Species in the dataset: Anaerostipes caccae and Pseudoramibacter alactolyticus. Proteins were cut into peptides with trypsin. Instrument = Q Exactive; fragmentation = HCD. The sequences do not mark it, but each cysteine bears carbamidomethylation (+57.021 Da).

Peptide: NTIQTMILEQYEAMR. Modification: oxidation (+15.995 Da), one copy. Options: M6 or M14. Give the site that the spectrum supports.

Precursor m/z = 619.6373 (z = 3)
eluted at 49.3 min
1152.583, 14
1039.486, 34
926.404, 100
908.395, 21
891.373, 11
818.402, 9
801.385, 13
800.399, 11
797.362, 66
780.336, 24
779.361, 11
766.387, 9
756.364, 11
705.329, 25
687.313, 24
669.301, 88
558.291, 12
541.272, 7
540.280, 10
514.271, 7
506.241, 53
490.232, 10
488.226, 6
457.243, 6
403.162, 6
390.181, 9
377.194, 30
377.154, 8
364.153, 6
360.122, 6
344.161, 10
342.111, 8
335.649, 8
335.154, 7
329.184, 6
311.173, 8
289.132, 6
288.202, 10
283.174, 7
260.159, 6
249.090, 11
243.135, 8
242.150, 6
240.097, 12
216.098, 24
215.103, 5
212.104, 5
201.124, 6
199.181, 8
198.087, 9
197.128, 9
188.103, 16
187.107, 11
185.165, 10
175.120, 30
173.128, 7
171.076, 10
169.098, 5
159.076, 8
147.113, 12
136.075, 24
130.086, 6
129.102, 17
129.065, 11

The site is M6, and the peptide is written NTIQTM(ox)ILEQYEAMR. Judged by y5 at 669.301, y6 at 797.362 and y7 at 926.404, the fit is to M6 and not to M14.

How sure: firm
Interpreted peaks: 136.075 -> immonium Y, 175.120 -> y1, 188.103 -> a2, 198.087 -> b2-H2O, 216.098 -> b2, 242.150 -> IQ internal, 243.135 -> LE internal, 249.090 -> TM(ox) internal, 289.132 -> y2-NH3, 311.173 -> b3-H2O, 329.184 -> b3, 335.154 -> y5^2+, 364.153 -> YEA internal, 377.194 -> y3, 390.181 -> y6-H2O^2+, 457.243 -> b4, 488.226 -> y4-H2O, 490.232 -> IQTM(ox) internal, 506.241 -> y4, 540.280 -> b5-H2O, 541.272 -> b5-NH3, 558.291 -> b5, 669.301 -> y5, 687.313 -> b6-H2O, 705.329 -> b6, 779.361 -> y6-H2O, 780.336 -> y6-NH3, 797.362 -> y6, 800.399 -> b7-H2O, 801.385 -> b7-NH3, 818.402 -> b7, 908.395 -> y7-H2O, 926.404 -> y7, 1039.486 -> y8, 1152.583 -> y9